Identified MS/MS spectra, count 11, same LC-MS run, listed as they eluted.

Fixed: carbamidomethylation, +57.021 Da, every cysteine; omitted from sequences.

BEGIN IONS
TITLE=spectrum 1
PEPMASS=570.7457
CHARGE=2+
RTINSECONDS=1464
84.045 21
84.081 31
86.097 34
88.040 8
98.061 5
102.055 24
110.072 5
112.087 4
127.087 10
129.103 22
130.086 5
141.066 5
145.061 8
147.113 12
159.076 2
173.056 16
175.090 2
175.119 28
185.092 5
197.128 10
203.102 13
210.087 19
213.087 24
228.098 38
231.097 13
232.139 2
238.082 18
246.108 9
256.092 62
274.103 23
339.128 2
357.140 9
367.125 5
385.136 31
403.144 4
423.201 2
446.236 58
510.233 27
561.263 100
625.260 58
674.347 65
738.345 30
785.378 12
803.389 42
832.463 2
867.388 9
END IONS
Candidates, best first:
1. DGTEIDSTM[Oxidation]R: very strong
Precursor mass error: +0.3 ppm
Share of listed intensity explained: 71%
Cleavages seen: 7 of 9
Residues the ladder does not order: D1-G2, T8-M9
Assigned peaks: y1+ = 175.119 | y3+ = 423.201 | y4+ = 510.233 | y5+ = 625.260 | y6+ = 738.345 | y7+ = 867.388 | b2+ = 173.056 | b3+ = 274.103 | b4+ = 403.144 | y4-CH4SO+ = 446.236 | y5-CH4SO+ = 561.263 | y6-CH4SO+ = 674.347 | y7-CH4SO+ = 803.389 | b3-H2O+ = 256.092 | b4-H2O+ = 385.136 | a1+ = 88.040 | a2+ = 145.061 | a3+ = 246.108 | Imm-E-H2O = 84.045 | Imm-L/I = 86.097 | Imm-E = 102.055 | Imm-R-NH3 = 112.087

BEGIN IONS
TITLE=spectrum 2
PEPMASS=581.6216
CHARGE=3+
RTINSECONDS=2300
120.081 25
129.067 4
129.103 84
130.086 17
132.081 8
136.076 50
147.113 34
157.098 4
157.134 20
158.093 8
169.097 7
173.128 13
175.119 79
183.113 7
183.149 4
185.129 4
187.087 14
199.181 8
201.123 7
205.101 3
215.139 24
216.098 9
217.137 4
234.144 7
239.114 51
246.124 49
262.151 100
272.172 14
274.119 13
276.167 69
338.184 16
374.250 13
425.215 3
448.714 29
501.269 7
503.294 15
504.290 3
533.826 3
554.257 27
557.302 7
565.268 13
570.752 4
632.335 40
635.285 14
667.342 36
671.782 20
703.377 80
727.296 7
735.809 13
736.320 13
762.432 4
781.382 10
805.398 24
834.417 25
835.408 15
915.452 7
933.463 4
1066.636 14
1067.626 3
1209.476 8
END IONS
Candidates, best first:
1. THVSELNQMAEEAKR: very strong
Precursor mass error: +0.7 ppm
Share of listed intensity explained: 33%
Cleavages seen: 12 of 14
Residues the ladder does not order: T1-H2, A13-K14
Assigned peaks: y1+ = 175.119 | y3+ = 374.250 | y4+ = 503.294 | y5+ = 632.335 | y6+ = 703.377 | y7+ = 834.417 | b2+ = 239.114 | b3+ = 338.184 | b4+ = 425.215 | b5+ = 554.257 | b6+ = 667.342 | b7+ = 781.382 | y1-NH3+ = 158.093

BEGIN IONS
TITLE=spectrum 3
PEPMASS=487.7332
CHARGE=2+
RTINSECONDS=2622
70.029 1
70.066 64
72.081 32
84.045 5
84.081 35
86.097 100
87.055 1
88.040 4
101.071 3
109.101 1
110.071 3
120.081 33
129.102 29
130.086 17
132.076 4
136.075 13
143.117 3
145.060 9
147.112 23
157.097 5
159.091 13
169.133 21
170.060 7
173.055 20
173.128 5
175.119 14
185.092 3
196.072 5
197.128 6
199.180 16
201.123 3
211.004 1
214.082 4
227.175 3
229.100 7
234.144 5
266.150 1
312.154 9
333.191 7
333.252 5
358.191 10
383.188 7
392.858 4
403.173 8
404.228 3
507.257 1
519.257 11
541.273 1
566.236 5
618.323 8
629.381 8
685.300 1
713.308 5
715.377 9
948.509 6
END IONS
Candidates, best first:
1. DGSPVDAWK: very strong
Precursor mass error: +1.4 ppm
Share of listed intensity explained: 48%
Cleavages seen: 7 of 8
Residues the ladder does not order: D1-G2
Assigned peaks: y1+ = 147.112 | y2+ = 333.191 | y3+ = 404.228 | y4+ = 519.257 | y5+ = 618.323 | y6+ = 715.377 | y6++ = 358.191 | b2+ = 173.055 | y1-H2O+ = 129.102 | y1-NH3+ = 130.086 | a1+ = 88.040 | a2+ = 145.060 | int(PVD) = 312.154 | Imm-P = 70.066 | Imm-V = 72.081 | Imm-K-NH3 = 84.081 | Imm-W = 159.091

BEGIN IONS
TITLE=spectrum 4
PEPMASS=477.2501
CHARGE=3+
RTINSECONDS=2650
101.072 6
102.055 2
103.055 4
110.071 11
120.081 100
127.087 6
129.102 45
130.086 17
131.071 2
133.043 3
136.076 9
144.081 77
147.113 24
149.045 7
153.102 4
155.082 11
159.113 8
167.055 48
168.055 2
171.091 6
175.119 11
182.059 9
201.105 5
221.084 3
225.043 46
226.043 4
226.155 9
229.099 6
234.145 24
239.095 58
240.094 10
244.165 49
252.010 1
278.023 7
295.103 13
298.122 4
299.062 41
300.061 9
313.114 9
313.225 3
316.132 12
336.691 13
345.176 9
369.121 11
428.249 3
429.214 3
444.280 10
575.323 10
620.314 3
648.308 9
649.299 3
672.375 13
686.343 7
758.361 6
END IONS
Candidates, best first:
1. KALDGTGDPMSLPK: very strong
Precursor mass error: +0.1 ppm
Share of listed intensity explained: 25%
Cleavages seen: 7 of 13
Residues the ladder does not order: K1-L3, G5-D8, S11-L12
Assigned peaks: y1+ = 147.113 | y2+ = 244.165 | y4+ = 444.280 | y5+ = 575.323 | y6+ = 672.375 | y6++ = 336.691 | b3+ = 313.225 | b4+ = 428.249 | b8+ = 758.361 | y1-H2O+ = 129.102 | y1-NH3+ = 130.086 | y2-H2O+ = 226.155

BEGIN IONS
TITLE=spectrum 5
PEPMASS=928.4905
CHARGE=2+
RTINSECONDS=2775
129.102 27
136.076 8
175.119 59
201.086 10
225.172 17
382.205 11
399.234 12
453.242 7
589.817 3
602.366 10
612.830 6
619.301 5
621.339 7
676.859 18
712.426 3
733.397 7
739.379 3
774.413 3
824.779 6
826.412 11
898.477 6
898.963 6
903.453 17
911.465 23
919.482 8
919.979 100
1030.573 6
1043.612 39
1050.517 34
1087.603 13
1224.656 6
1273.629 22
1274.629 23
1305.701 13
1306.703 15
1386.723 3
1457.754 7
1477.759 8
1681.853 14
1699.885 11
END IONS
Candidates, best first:
1. RIEAIGYQVGHQLSER: very strong
Precursor mass error: -1.9 ppm
Share of listed intensity explained: 60%
Cleavages seen: 10 of 15
Residues the ladder does not order: I2-E3, G6-V9, S14-E15
Assigned peaks: y1+ = 175.119 | y7+ = 826.412 | y11+ = 1273.629 | y12+ = 1386.723 | y13+ = 1457.754 | y15+ = 1699.885 | b3+ = 399.234 | b9+ = 1030.573 | b10+ = 1087.603 | b11+ = 1224.656 | b11++ = 612.830 | b12++ = 676.859 | b13++ = 733.397 | b15+ = 1681.853 | b3-NH3+ = 382.205 | b4-NH3+ = 453.242 | precursor-H2O++ = 919.482 | precursor-NH3++ = 919.979 | int(EA) = 201.086 | Imm-Y = 136.076 | y11+ 13C = 1274.629

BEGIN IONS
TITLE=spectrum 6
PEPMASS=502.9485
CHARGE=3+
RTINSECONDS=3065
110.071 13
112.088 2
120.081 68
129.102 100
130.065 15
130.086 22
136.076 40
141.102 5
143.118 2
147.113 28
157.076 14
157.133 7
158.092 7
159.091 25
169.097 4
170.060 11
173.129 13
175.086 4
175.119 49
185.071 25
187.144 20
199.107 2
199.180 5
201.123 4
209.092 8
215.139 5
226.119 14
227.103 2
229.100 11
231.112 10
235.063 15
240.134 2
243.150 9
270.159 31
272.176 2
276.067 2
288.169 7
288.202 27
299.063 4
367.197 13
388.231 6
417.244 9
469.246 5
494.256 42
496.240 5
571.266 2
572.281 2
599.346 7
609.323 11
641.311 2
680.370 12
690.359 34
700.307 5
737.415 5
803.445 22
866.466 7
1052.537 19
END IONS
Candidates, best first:
1. VNKIWEKLEGYK: very strong
Precursor mass error: -0.4 ppm
Share of listed intensity explained: 33%
Cleavages seen: 7 of 11
Residues the ladder does not order: V1-I4, G10-Y11
Assigned peaks: y1+ = 147.113 | y3+ = 367.197 | y4+ = 496.240 | y5+ = 609.323 | y6+ = 737.415 | y7+ = 866.466 | y8+ = 1052.537 | y1-H2O+ = 129.102 | y1-NH3+ = 130.086 | Imm-Y = 136.076 | Imm-W = 159.091

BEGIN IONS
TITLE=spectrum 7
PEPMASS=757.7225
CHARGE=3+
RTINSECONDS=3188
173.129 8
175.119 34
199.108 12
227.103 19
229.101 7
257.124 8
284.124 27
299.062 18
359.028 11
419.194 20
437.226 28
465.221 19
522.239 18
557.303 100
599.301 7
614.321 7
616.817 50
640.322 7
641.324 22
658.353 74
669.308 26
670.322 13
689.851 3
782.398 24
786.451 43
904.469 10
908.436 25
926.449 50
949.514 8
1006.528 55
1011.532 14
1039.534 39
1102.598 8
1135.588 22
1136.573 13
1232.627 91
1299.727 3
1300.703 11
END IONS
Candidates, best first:
1. AANAHGFISGLPEGYKTPVGER: very strong
Precursor mass error: +0.6 ppm
Share of listed intensity explained: 86%
Cleavages seen: 14 of 21
Residues the ladder does not order: A1-N3, A4-H5, S9-G10, P18-E21
Assigned peaks: y1+ = 175.119 | y5+ = 557.303 | y6+ = 658.353 | y7+ = 786.451 | y8+ = 949.514 | y9+ = 1006.528 | y10+ = 1135.588 | y11+ = 1232.627 | y11++ = 616.817 | b3+ = 257.124 | b5+ = 465.221 | b6+ = 522.239 | b7+ = 669.308 | b8+ = 782.398 | b10+ = 926.449 | b11+ = 1039.534 | b12+ = 1136.573 | y6-NH3+ = 641.324 | b10-H2O+ = 908.436 | a5+ = 437.226 | a11+ = 1011.532 | int(TP) = 199.108 | int(PE) = 227.103 | int(PEG) = 284.124

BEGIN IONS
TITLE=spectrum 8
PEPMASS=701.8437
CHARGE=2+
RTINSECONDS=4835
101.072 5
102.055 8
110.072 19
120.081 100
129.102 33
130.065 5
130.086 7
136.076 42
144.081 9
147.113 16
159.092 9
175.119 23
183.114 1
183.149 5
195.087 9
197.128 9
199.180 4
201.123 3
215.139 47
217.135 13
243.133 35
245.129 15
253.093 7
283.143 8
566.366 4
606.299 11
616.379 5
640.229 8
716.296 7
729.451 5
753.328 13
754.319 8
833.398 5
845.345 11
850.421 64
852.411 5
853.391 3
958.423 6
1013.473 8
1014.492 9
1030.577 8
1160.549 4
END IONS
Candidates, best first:
1. ELFYPFWTSGR: very strong
Precursor mass error: +0.8 ppm
Share of listed intensity explained: 61%
Cleavages seen: 4 of 10
Residues the ladder does not order: E1-L2, F3-Y4, P5-F6, W7-G10
Assigned peaks: y1+ = 175.119 | y5+ = 606.299 | y7+ = 850.421 | y9+ = 1160.549 | b2+ = 243.133 | y7-NH3+ = 833.398 | a1+ = 102.055 | a2+ = 215.139 | int(PF-CO) = 217.135 | int(PF) = 245.129 | Imm-F = 120.081 | Imm-Y = 136.076 | Imm-W = 159.092
Apparently also in the isolation window: GHYTEGAELIDSVLDVVRK, charge 3, m/z 701.04; its peaks: y1+ = 147.113 | b2+ = 195.087 | y5+ = 616.379 | b7+ = 716.296 | b8+ = 845.345 | b9+ = 958.423

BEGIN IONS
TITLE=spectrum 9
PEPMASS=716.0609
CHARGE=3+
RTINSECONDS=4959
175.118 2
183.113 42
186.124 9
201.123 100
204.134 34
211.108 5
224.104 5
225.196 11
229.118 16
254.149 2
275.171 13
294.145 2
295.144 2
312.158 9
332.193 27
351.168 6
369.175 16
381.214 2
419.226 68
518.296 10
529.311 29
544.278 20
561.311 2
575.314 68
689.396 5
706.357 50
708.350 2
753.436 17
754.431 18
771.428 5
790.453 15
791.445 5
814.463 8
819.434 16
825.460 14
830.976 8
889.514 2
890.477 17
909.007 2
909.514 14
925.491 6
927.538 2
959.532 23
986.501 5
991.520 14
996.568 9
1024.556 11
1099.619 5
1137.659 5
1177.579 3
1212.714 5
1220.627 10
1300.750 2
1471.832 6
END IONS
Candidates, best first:
1. EVTGVFRPGVLTALMGVSGAGK: very strong
Precursor mass error: -0.3 ppm
Share of listed intensity explained: 64%
Cleavages seen: 12 of 21
Residues the ladder does not order: E1-V2, G4-L11, G21-K22
Assigned peaks: y2+ = 204.134 | y3+ = 275.171 | y4+ = 332.193 | y5+ = 419.226 | y6+ = 518.296 | y7+ = 575.314 | y8+ = 706.357 | y9+ = 819.434 | y10+ = 890.477 | y11+ = 991.520 | y19++ = 909.007 | y20++ = 959.532 | b2+ = 229.118 | y2-H2O+ = 186.124 | b2-H2O+ = 211.108 | b3-H2O+ = 312.158 | b4-H2O+ = 369.175 | b9-H2O+ = 925.491 | b10-H2O+ = 1024.556 | a2+ = 201.123 | int(PGV) = 254.149

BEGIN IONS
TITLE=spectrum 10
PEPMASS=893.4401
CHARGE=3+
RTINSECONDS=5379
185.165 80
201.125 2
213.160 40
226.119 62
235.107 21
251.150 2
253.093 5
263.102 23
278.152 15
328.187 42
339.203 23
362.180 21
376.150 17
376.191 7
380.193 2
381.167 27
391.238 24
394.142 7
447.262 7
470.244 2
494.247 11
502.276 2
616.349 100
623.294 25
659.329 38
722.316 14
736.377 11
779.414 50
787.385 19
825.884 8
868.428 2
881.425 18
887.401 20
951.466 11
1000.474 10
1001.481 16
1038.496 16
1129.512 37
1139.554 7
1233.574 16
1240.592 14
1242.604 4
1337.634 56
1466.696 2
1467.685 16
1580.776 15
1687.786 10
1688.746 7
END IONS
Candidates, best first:
1. VLDFMLGWHLEPTTSGDYPQIMK: very strong
Precursor mass error: +2.4 ppm
Share of listed intensity explained: 69%
Cleavages seen: 12 of 22
Residues the ladder does not order: V1-L2, F4-L10, G16-D17, P19-Q20, M22-K23
Assigned peaks: y2+ = 278.152 | y3+ = 391.238 | y5+ = 616.349 | y6+ = 779.414 | y8+ = 951.466 | y9+ = 1038.496 | y10+ = 1139.554 | y11+ = 1240.592 | y12+ = 1337.634 | y13+ = 1466.696 | y21++ = 1233.574 | b2+ = 213.160 | b3+ = 328.187 | y4-NH3+ = 502.276 | a2+ = 185.165 | int(PQ) = 226.119 | int(DF-CO) = 235.107 | int(HL) = 251.150 | int(DF) = 263.102 | int(PQI) = 339.203 | int(HLE-H2O) = 362.180 | int(DYP) = 376.150 | int(HLE) = 380.193 | int(GWH) = 381.167 | int(DFM) = 394.142 | int(PQIM) = 470.244

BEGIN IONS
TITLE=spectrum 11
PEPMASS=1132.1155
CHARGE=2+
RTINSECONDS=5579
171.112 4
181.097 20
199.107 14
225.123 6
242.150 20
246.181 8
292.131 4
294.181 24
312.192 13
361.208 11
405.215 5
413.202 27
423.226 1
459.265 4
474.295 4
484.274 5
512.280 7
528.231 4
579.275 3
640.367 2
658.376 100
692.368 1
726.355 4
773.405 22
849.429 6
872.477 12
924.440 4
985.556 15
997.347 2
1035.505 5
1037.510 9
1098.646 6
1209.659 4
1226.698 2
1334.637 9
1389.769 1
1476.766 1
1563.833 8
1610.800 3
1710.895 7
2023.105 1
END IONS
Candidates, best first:
1. LQPTIFSSYQLLVDPSLDVK: very strong
Precursor mass error: +0.7 ppm
Share of listed intensity explained: 83%
Cleavages seen: 13 of 19
Residues the ladder does not order: L1-Q2, P3-I5, P15-S16, V19-K20
Assigned peaks: y2+ = 246.181 | y3+ = 361.208 | y4+ = 474.295 | y6+ = 658.376 | y7+ = 773.405 | y8+ = 872.477 | y9+ = 985.556 | y10+ = 1098.646 | y11+ = 1226.698 | y12+ = 1389.769 | y14+ = 1563.833 | y15+ = 1710.895 | b2+ = 242.150 | y6-H2O+ = 640.367 | y11-NH3+ = 1209.659 | b2-NH3+ = 225.123 | b4-NH3+ = 423.226 | int(PT-CO) = 171.112 | int(PT-H2O) = 181.097 | int(PT) = 199.107 | int(YQ) = 292.131 | int(PTI-H2O) = 294.181 | int(PTI) = 312.192 | int(YQL) = 405.215 | int(DPSL) = 413.202

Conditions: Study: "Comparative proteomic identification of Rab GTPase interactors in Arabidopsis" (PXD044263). Origin (species): Arabidopsis thaliana. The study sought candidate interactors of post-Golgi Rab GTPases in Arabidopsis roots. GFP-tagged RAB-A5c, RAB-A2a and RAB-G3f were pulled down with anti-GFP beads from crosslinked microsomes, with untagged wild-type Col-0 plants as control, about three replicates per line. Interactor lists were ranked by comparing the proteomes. Conditions of this sample: strain: Col-0; material: roots; treatment: naphthyl acetic acid; dose: 5 µM; time: 3 days after treatment (17 days growth); medium: 0.3x Murashige and Skoog, 1% sucrose, liquid; extract: anti-GFP co-immunoprecipitation of crosslinked microsomes. Proteins were subjected to digestion with trypsin. Instrument for these spectra: Q Exactive.